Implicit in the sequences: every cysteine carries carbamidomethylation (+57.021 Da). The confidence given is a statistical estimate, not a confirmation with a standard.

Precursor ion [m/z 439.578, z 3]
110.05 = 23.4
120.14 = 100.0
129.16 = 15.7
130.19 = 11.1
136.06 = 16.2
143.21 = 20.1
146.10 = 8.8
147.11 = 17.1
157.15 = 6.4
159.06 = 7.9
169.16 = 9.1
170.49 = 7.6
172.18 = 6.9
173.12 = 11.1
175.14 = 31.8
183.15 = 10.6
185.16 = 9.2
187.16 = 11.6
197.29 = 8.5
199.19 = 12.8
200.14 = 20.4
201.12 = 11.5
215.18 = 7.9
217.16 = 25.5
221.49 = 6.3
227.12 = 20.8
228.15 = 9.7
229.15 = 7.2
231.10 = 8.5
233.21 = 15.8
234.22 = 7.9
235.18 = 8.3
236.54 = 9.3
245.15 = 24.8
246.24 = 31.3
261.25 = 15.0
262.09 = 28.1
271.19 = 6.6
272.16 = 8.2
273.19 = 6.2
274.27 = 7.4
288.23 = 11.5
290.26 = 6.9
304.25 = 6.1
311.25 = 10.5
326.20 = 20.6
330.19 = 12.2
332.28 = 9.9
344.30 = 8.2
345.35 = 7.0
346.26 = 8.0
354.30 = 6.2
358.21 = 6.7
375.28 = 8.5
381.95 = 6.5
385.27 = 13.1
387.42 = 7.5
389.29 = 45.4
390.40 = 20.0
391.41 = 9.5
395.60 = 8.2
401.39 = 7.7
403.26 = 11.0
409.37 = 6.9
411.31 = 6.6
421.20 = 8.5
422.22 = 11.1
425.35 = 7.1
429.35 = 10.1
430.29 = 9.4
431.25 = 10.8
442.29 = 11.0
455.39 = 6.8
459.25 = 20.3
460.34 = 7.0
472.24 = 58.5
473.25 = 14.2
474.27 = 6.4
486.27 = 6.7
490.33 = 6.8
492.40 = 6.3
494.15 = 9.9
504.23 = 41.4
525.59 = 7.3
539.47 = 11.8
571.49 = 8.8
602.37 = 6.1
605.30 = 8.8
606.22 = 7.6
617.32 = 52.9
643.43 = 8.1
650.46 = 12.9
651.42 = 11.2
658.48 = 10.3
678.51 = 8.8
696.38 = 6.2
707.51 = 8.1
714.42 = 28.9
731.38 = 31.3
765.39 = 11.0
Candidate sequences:
1. LFAAAGQSVPEVK 0.99
Molecular formula: C60H97N15O18
Calculated mass: 1315.7136 Da
Share of listed intensity explained: 25%
Backbone bonds with an ion: 11 of 12
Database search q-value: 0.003
Observed mass: 1315.712 Da
Peak labels:
imm F	120.14
y(1)	147.11
a(2)	233.21
y(2)	246.24
b(2)	261.25
a(3)	304.25
b(7)++ or y(6)++	330.19
b(3)	332.28
y(3)-NH3	358.21
y(3)	375.28
b(4)	403.26
y(8)++	422.22
y(4)	472.24
y(4) 13C	473.25
y(5)	571.49
y(12)++	602.37
y(6)	658.48

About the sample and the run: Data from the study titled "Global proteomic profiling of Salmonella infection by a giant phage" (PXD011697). Cleavage enzyme: trypsin. Measured on Orbitrap Fusion Lumos. Low-resolution MS/MS; allow 0.5 m/z on fragment masses.